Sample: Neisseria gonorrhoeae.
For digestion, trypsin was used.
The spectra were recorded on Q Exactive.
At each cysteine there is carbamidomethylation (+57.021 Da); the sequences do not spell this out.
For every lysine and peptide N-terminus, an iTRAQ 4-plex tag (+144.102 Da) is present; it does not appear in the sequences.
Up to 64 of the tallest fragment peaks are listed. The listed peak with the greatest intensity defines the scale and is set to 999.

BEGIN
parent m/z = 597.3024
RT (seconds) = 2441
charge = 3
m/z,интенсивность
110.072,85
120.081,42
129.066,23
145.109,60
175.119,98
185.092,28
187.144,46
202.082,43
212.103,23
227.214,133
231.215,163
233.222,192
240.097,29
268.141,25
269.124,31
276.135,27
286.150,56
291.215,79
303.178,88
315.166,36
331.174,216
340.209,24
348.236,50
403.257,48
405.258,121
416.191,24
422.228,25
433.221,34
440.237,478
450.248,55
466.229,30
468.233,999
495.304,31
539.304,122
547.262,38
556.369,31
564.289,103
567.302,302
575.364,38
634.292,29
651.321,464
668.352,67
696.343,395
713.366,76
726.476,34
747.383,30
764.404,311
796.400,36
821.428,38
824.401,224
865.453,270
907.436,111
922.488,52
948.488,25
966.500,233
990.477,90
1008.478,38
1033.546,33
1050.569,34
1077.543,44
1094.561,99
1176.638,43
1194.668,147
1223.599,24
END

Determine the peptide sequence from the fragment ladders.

Given a precursor m/z of 597.3024 and a charge of 3+, the neutral mass equals 1788.885 Da.

y series, C-terminal residue first, counted from water plus a proton (19.018):
y1 175.119: +156.101 = R
y2 303.178: +128.059 = Q
y3 450.248: +147.070 = F
y4 564.289: +114.041 = N
y5 651.321: +87.032 = S
y6 764.404: +113.083 = L/I
y7 865.453: +101.049 = T
y8 966.500: +101.047 = T
y9 1094.561: +128.061 = Q
y10 1223.599: +129.038 = E
How far from the last y ion to MH+? 566.29 = a gap that this step does not resolve

Take a proton (1.007) as the start and read the b series from the N-terminus:
b 331.174: +330.167 = a mass that would fit W, or A + D, or E + G, after taking off the terminal +144.10
b 468.233: +137.059 = H
b 567.302: +99.069 = V
b 696.343: +129.041 = E
b 824.401: +128.058 = Q

So far the sequence reads {330.167}HVEQTTLSNFQR, with masses in place of the unread parts. I and L are not distinguished.

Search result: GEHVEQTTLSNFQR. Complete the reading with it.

(+144.10)-GE weighs 330.166, for the gap of 330.167.
Calculated mass 1788.888 Da; observed 1788.885 Da.

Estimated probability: 99%
Assigned peaks:
175.119,y1
303.178,y2
450.248,y3
564.289,y4
651.321,y5
764.404,y6
865.453,y7
966.500,y8
1094.561,y9
1223.599,y10
331.174,b2
468.233,b3
567.302,b4
696.343,b5
824.401,b6
286.150,y2-NH3
433.221,y3-NH3
547.262,y4-NH3
634.292,y5-NH3
747.383,y6-NH3
948.488,y8-H2O
1077.543,y9-NH3
907.436,b7-H2O
440.237,a3
539.304,a4
668.352,a5
202.082,int SN
276.135,int FQ
315.166,int LSN
110.072,immonium H
120.081,immonium F
145.109,intact tag